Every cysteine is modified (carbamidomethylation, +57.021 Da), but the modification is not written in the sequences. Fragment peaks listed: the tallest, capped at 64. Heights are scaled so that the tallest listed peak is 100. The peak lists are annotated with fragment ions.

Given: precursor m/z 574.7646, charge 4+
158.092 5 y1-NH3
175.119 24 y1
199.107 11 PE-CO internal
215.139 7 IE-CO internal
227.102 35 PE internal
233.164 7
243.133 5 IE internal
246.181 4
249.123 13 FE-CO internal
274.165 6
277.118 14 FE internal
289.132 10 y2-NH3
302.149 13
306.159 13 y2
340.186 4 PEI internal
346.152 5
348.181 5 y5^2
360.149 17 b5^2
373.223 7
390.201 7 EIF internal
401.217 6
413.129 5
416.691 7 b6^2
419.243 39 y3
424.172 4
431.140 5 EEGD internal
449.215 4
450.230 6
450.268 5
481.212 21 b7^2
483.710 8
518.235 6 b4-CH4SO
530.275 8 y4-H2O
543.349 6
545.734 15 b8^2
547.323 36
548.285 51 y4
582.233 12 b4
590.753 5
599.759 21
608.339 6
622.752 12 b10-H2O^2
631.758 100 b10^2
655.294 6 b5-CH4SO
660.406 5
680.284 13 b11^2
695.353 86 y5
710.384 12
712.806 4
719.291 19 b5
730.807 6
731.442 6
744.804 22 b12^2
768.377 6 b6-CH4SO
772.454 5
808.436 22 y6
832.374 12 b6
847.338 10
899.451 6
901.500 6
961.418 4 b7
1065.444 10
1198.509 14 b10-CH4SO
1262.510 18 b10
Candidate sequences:
#1 M[Oxidation]RYDHIEEGDPEIFELMR (firm, 99%)
PTMs: oxidation on M1 | Elemental formula: C99H150N26O33S2 | Calculated mass: 2295.0300 Da | Precursor error: -0.3 ppm | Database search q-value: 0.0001 | Protein: Serine hydroxymethyltransferase (glyA, B5Y8G6) | Residues: 1-18 | Measured neutral mass: 2295.029 Da
Likely co-fragmented peptide: TGQHFM[Oxidation]EFAIPGFVK [z=3] - 246.181: y2 | 450.268: y4 | 547.323: y5 | 660.406: y6 | 731.442: y7 | 847.338: b7 | 1065.444: b9

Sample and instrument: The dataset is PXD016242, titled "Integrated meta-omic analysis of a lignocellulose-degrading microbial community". Sample details: organism: SEM1b microbial consortium (Ruminiclostridium thermocellum, Coprothermobacter proteolyticus, Methanothermobacter thermautotrophicus and others); material: cells from culture; medium: spruce cellulose medium; time: 18 h. The peptides result from digestion with trypsin. Tandem mass spectra were obtained on Q Exactive by means of HCD fragmentation.